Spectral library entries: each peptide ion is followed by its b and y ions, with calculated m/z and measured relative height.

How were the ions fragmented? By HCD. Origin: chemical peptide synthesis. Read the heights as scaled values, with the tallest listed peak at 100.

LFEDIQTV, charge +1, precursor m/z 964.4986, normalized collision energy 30
Peak: 118.09, Intensity: 11 y1
Peak: 219.13, Intensity: 4 y2
Peak: 261.16, Intensity: 61 b2
Peak: 347.19, Intensity: 13 y3
Peak: 390.20, Intensity: 19 b3
Peak: 505.23, Intensity: 100 b4
Peak: 618.31, Intensity: 19 b5
Peak: 746.37, Intensity: 9 b6

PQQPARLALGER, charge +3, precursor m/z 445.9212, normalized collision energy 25
Peak: 175.12, Intensity: 4 y1
Peak: 226.12, Intensity: 27 b2
Peak: 354.18, Intensity: 10 b3
Peak: 361.18, Intensity: 2 y3
Peak: 431.75, Intensity: 2 b8^2
Peak: 474.27, Intensity: 4 y4
Peak: 491.79, Intensity: 61 y9^2
Peak: 545.30, Intensity: 2 y5
Peak: 555.82, Intensity: 100 y10^2
Peak: 619.85, Intensity: 65 y11^2

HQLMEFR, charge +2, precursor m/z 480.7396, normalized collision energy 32
Peak: 175.12, Intensity: 20 y1
Peak: 266.12, Intensity: 40 b2
Peak: 322.19, Intensity: 62 y2
Peak: 379.21, Intensity: 8 b3
Peak: 451.23, Intensity: 8 y3
Peak: 510.25, Intensity: 4 b4
Peak: 582.27, Intensity: 31 y4
Peak: 639.29, Intensity: 7 b5
Peak: 695.35, Intensity: 100 y5
Peak: 823.41, Intensity: 100 y6

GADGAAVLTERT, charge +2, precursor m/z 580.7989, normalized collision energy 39
Peak: 120.07, Intensity: 2 y1
Peak: 129.07, Intensity: 65 b2
Peak: 244.09, Intensity: 90 b3
Peak: 276.17, Intensity: 32 y2
Peak: 301.11, Intensity: 24 b4
Peak: 372.15, Intensity: 21 b5
Peak: 405.21, Intensity: 27 y3
Peak: 443.19, Intensity: 11 b6
Peak: 506.26, Intensity: 51 y4
Peak: 542.26, Intensity: 2 b7
Peak: 619.34, Intensity: 100 y5
Peak: 718.41, Intensity: 73 y6
Peak: 789.45, Intensity: 90 y7
Peak: 860.48, Intensity: 16 y8
Peak: 917.51, Intensity: 26 y9
Peak: 1032.53, Intensity: 12 y10

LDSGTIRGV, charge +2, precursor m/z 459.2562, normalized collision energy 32
Peak: 175.11, Intensity: 4 y2
Peak: 229.12, Intensity: 26 b2
Peak: 316.15, Intensity: 1 b3
Peak: 331.21, Intensity: 6 y3
Peak: 444.29, Intensity: 10 y4
Peak: 545.34, Intensity: 12 y5
Peak: 602.36, Intensity: 23 y6
Peak: 689.39, Intensity: 100 y7
Peak: 804.42, Intensity: 56 y8

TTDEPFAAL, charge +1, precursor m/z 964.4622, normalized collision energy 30
Peak: 203.10, Intensity: 13 b2
Peak: 274.18, Intensity: 7 y3
Peak: 318.13, Intensity: 24 b3
Peak: 447.17, Intensity: 28 b4
Peak: 518.30, Intensity: 100 y5
Peak: 544.22, Intensity: 17 b5
Peak: 691.29, Intensity: 15 b6
Peak: 762.33, Intensity: 16 b7
Peak: 833.37, Intensity: 11 b8

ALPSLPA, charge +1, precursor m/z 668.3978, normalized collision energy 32
Peak: 185.13, Intensity: 14 b2
Peak: 187.11, Intensity: 100 y2
Peak: 282.18, Intensity: 12 b3
Peak: 300.19, Intensity: 19 y3
Peak: 369.21, Intensity: 55 b4
Peak: 482.30, Intensity: 14 b5
Peak: 484.28, Intensity: 33 y5

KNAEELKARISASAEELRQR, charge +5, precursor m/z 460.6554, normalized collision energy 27
Peak: 175.12, Intensity: 11 y1
Peak: 286.68, Intensity: 100 y4^2
Peak: 351.21, Intensity: 11 y5^2
Peak: 443.22, Intensity: 5 b4
Peak: 451.25, Intensity: 11 y7^2
Peak: 494.76, Intensity: 16 y8^2
Peak: 496.27, Intensity: 89 y13^3
Peak: 530.28, Intensity: 11 y9^2
Peak: 533.62, Intensity: 5 b15^3
Peak: 538.97, Intensity: 84 y14^3
Peak: 572.27, Intensity: 16 b5
Peak: 576.67, Intensity: 26 y15^3
Peak: 577.34, Intensity: 11 b10^2
Peak: 619.68, Intensity: 21 y16^3
Peak: 662.70, Intensity: 32 y17^3
Peak: 686.37, Intensity: 11 y18^3
Peak: 735.41, Intensity: 5 b14^2

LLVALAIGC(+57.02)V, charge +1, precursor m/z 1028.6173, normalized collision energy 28
Peak: 227.18, Intensity: 4 b2
Peak: 278.12, Intensity: 5 y2
Peak: 326.24, Intensity: 9 b3
Peak: 335.14, Intensity: 9 y3
Peak: 397.28, Intensity: 28 b4
Peak: 448.22, Intensity: 11 y4
Peak: 510.36, Intensity: 26 b5
Peak: 519.26, Intensity: 15 y5
Peak: 581.40, Intensity: 100 b6
Peak: 632.34, Intensity: 5 y6
Peak: 694.49, Intensity: 19 b7
Peak: 751.51, Intensity: 6 b8

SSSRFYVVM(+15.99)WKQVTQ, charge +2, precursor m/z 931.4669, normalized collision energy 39
Peak: 147.08, Intensity: 42 y1
Peak: 175.07, Intensity: 6 b2
Peak: 248.12, Intensity: 56 y2
Peak: 347.19, Intensity: 4 y3
Peak: 414.21, Intensity: 6 b7^2
Peak: 418.20, Intensity: 32 b4
Peak: 463.74, Intensity: 4 b8^2
Peak: 475.25, Intensity: 4 y4
Peak: 565.27, Intensity: 12 b5
Peak: 603.35, Intensity: 7 y5
Peak: 728.34, Intensity: 36 b6
Peak: 758.37, Intensity: 7 b12^2
Peak: 827.40, Intensity: 83 b7
Peak: 844.43, Intensity: 6 y13^2
Peak: 926.47, Intensity: 100 b8
Peak: 1073.51, Intensity: 54 b9
Peak: 1259.59, Intensity: 14 b10
Peak: 1387.68, Intensity: 9 b11

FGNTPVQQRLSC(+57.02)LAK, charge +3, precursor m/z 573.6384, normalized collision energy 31
Peak: 147.11, Intensity: 10 y1
Peak: 205.10, Intensity: 15 b2
Peak: 218.15, Intensity: 7 y2
Peak: 319.14, Intensity: 8 b3
Peak: 331.23, Intensity: 2 y3
Peak: 420.19, Intensity: 4 b4
Peak: 424.24, Intensity: 3 y7^2
Peak: 488.27, Intensity: 2 y8^2
Peak: 491.26, Intensity: 2 y4
Peak: 552.30, Intensity: 6 y9^2
Peak: 578.30, Intensity: 3 y5
Peak: 601.84, Intensity: 7 y10^2
Peak: 650.36, Intensity: 100 y11^2
Peak: 691.38, Intensity: 2 y6
Peak: 700.89, Intensity: 23 y12^2
Peak: 757.91, Intensity: 27 y13^2
Peak: 786.42, Intensity: 46 y14^2
Peak: 847.48, Intensity: 2 y7
Peak: 975.54, Intensity: 2 y8
Peak: 1103.60, Intensity: 3 y9
Peak: 1299.72, Intensity: 3 y11

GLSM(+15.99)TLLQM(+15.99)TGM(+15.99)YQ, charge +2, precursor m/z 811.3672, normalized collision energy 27
Peak: 147.08, Intensity: 63 y1
Peak: 171.11, Intensity: 5 b2
Peak: 258.14, Intensity: 6 b3
Peak: 310.14, Intensity: 100 y2
Peak: 405.18, Intensity: 8 b4
Peak: 457.18, Intensity: 14 y3
Peak: 506.23, Intensity: 14 b5
Peak: 514.20, Intensity: 13 y4
Peak: 615.24, Intensity: 29 y5
Peak: 619.31, Intensity: 30 b6
Peak: 732.40, Intensity: 20 b7
Peak: 762.28, Intensity: 32 y6
Peak: 860.45, Intensity: 11 b8
Peak: 890.34, Intensity: 41 y7
Peak: 1003.42, Intensity: 34 y8
Peak: 1007.49, Intensity: 8 b9
Peak: 1108.54, Intensity: 4 b10
Peak: 1116.51, Intensity: 7 y9
Peak: 1165.56, Intensity: 6 b11
Peak: 1217.55, Intensity: 4 y10
Peak: 1312.59, Intensity: 13 b12
Peak: 1475.66, Intensity: 6 b13

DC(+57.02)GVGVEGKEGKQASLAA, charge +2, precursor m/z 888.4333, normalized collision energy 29
Peak: 161.09, Intensity: 7 y2
Peak: 276.06, Intensity: 40 b2
Peak: 333.09, Intensity: 100 b3
Peak: 432.15, Intensity: 37 b4
Peak: 489.18, Intensity: 33 b5
Peak: 588.24, Intensity: 30 b6
Peak: 672.86, Intensity: 17 y14^2
Peak: 708.33, Intensity: 13 b14^2
Peak: 717.29, Intensity: 10 b7
Peak: 722.39, Intensity: 7 y15^2
Peak: 745.42, Intensity: 13 y8
Peak: 750.90, Intensity: 17 y16^2
Peak: 751.85, Intensity: 10 b15^2
Peak: 808.39, Intensity: 20 b16^2
Peak: 830.92, Intensity: 23 y17^2
Peak: 843.91, Intensity: 23 b17^2
Peak: 874.46, Intensity: 10 y9
Peak: 1002.56, Intensity: 7 y10
Peak: 1031.45, Intensity: 7 b10
Peak: 1059.58, Intensity: 23 y11
Peak: 1188.62, Intensity: 23 y12
Peak: 1216.56, Intensity: 7 b12
Peak: 1287.69, Intensity: 3 y13
Peak: 1344.71, Intensity: 20 y14